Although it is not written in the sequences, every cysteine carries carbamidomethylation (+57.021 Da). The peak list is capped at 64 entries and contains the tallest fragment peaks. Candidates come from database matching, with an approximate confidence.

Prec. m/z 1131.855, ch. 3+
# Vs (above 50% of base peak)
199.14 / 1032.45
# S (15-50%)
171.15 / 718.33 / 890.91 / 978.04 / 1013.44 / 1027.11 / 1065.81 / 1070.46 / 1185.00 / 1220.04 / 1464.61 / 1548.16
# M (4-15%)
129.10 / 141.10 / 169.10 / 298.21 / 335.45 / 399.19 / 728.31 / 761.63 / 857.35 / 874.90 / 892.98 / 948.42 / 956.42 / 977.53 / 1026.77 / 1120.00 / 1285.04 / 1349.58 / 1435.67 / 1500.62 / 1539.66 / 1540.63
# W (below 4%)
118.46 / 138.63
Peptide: VVVPATEEEAEVDEFPTDGEMSAQEEDRRK isolated at M+1 (probable)
Molecular formula: C141H222N38O57S
Source protein: Pescadillo homolog (PES1, O00541)
Location: 286-315
Neutral mass: 3392.543 Da (M+1 peak)
Order taken from the database: P4-E9, A10-E11, D13-E14, P16-D18, G19-K30
Peak assignments: {"y12": 1435.67, "y12^2": 718.33, "y15^2": 874.90, "y16^2": 948.42, "y18^2": 1070.46, "y19^2": 1120.00, "y21^2": 1220.04, "y27^2": 1548.16, "y27^3": 1032.45, "b2": 199.14, "b3": 298.21, "y1-H2O": 129.10, "y27-NH3^2": 1539.66, "a2": 171.15, "int(PA-CO)": 141.10, "int(PA)": 169.10, "int(PATE)": 399.19}

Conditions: The biological source of the sample is Homo sapiens. The sample: material: cell line; strain: A2780CP70. The peptides result from digestion with trypsin. The method of fragmentation was HCD.